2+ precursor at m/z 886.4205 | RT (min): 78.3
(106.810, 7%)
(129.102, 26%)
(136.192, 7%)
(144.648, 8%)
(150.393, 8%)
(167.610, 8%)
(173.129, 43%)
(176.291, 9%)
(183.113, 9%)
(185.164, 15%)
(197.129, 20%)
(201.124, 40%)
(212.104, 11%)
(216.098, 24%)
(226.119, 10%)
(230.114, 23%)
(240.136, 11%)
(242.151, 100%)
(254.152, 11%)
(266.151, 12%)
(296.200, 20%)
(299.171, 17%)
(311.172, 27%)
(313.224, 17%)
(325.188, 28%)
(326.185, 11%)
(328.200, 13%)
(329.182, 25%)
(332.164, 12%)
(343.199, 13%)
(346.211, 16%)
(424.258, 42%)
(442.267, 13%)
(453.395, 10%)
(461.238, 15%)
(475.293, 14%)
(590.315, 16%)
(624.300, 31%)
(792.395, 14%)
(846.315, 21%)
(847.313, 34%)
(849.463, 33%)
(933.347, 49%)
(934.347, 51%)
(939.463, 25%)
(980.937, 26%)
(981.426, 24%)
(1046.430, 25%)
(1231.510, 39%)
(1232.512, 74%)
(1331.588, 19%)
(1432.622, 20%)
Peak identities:
y3 +QAK 346.211
y4 +D 461.238
y5 +Y 624.300
y6 +C(cys) 846.315
y7 +S 933.347
y8 +L 1046.430
y10 +GQ 1231.510
b3 +GAL 242.151
b5 +VT 442.267
y1-H2O 129.102
y2-NH3 201.124
y3-H2O 328.200
y3-NH3 329.182
b5-H2O 424.258
internal-GQL 299.171
y7 isotope 934.347
Best match: GALVTVGQLSC(cys)YDQAK
Assignment confidence: 0.80
Alternative assignments: GALTVVGQLSC(cys)YDQAK (0.10)

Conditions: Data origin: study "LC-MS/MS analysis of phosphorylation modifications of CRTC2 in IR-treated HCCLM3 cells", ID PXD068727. The sample was prepared from Homo sapiens. Conditions of this sample: strain: HCCLM3; material: cells; treatment: ionizing irradiation; extract: CRTC2 pull-down, tryptic digest. enzyme=trypsin. Precursors were fragmented using HCD; instrument: Orbitrap Eclipse.